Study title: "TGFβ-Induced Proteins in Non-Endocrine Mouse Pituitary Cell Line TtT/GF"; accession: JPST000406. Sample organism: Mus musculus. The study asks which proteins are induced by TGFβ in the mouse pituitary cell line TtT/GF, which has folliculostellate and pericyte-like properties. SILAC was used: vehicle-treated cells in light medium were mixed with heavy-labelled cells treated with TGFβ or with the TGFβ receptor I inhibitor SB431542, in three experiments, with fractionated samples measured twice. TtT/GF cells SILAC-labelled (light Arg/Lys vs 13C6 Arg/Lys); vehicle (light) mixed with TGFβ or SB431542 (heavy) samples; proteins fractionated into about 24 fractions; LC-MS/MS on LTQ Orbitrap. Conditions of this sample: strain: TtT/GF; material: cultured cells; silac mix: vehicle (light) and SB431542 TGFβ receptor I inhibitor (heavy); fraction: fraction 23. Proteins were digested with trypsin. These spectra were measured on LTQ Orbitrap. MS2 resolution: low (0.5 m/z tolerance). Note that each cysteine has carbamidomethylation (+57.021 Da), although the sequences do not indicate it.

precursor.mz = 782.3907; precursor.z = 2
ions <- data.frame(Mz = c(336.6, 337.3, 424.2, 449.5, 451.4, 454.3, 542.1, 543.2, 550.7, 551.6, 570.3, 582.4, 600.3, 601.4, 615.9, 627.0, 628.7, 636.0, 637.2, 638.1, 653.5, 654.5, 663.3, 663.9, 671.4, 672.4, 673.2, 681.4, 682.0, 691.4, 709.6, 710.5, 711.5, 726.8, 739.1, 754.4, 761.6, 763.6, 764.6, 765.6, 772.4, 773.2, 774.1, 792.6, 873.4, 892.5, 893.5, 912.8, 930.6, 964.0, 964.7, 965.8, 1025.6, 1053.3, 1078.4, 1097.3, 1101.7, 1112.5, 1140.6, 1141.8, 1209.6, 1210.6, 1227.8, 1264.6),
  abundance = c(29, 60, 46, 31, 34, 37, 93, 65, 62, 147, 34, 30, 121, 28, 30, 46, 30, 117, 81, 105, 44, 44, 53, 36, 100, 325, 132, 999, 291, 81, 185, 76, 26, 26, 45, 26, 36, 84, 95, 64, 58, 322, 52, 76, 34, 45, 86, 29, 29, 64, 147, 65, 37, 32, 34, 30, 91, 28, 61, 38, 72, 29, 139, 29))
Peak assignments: 337.3 [y3 +PSK[Label:13C(6)]] | 424.2 [y4 +S] | 691.4 [y7 +GPL] | 792.6 [y8 +T] | 893.5 [y9 +T] | 964.7 [y10 +A] | 1101.7 [y11 +H] | 551.6 [y11^2] | 681.4 [y13^2 +PY] | 600.3 [b5] | 671.4 [b6 +A] | 772.4 [b7 +T] | 873.4 [b8 +T] | 930.6 [b9 +G] | 1140.6 [b11 +PL] | 1227.8 [b12 +S] | 672.4 [y13-18^2] | 582.4 [b5-18] | 754.4 [b7-18] | 1209.6 [b12-18] | 773.2 [precursor-18^2] | 601.4 [b5+i] | 965.8 [y10+i] | 1141.8 [b11+i] | 1210.6 [b12-18+i]
Ranking: {"SDPYHATTGPLSPSK[Label:13C(6)]": 0.99}
Molecular formula: C62[13C]6H104N18O24; Error: -0.2 ppm; From protein: Gap junction alpha-1 protein (Gja1, P23242); Residues: 244-258